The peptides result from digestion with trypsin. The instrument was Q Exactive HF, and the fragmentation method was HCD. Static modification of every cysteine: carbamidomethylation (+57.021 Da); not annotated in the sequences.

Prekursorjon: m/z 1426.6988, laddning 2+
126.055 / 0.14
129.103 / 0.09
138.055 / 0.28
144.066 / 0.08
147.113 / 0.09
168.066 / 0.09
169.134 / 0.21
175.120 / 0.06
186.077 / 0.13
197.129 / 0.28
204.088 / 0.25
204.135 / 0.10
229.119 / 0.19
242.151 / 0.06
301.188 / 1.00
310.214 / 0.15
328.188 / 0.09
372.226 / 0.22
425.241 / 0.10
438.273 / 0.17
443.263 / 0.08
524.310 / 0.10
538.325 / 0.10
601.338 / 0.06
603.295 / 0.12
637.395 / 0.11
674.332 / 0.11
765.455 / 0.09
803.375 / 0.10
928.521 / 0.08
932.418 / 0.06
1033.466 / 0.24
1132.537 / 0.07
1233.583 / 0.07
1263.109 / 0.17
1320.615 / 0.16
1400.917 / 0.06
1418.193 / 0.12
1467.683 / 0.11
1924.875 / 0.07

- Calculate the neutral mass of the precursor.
  2851.383 Da, found by subtracting 1.00728 from the m/z and multiplying the difference by 2.

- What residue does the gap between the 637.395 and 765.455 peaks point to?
  Subtraction gives 128.060, which matches the residue mass of glutamine (Q) (128.059).

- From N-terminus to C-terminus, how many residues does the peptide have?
  26 residues.

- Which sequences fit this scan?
  VEVPVIQYNTNQFSTVTEEACAAPGK, probability 99%

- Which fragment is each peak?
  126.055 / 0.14 [unknown]
129.103 / 0.09 [y1-H2O]
138.055 / 0.28 [unknown]
144.066 / 0.08 [unknown]
147.113 / 0.09 [y1]
168.066 / 0.09 [unknown]
169.134 / 0.21 [internal-VP-CO]
175.120 / 0.06 [unknown]
186.077 / 0.13 [unknown]
197.129 / 0.28 [internal-VP]
204.088 / 0.25 [unknown]
204.135 / 0.10 [y2]
229.119 / 0.19 [b2]
242.151 / 0.06 [internal-IQ]
301.188 / 1.00 [y3]
310.214 / 0.15 [internal-PVI]
328.188 / 0.09 [b3]
372.226 / 0.22 [y4]
425.241 / 0.10 [b4]
438.273 / 0.17 [internal-PVIQ]
443.263 / 0.08 [y5]
524.310 / 0.10 [b5]
538.325 / 0.10 [unknown]
601.338 / 0.06 [internal-PVIQY]
603.295 / 0.12 [y6]
637.395 / 0.11 [b6]
674.332 / 0.11 [y7]
765.455 / 0.09 [b7]
803.375 / 0.10 [y8]
928.521 / 0.08 [b8]
932.418 / 0.06 [y9]
1033.466 / 0.24 [y10]
1132.537 / 0.07 [y11]
1233.583 / 0.07 [y12]
1263.109 / 0.17 [y23^2+]
1320.615 / 0.16 [y13]
1400.917 / 0.06 [unknown]
1418.193 / 0.12 [precursor-NH3^2+]
1467.683 / 0.11 [y14]
1924.875 / 0.07 [y18]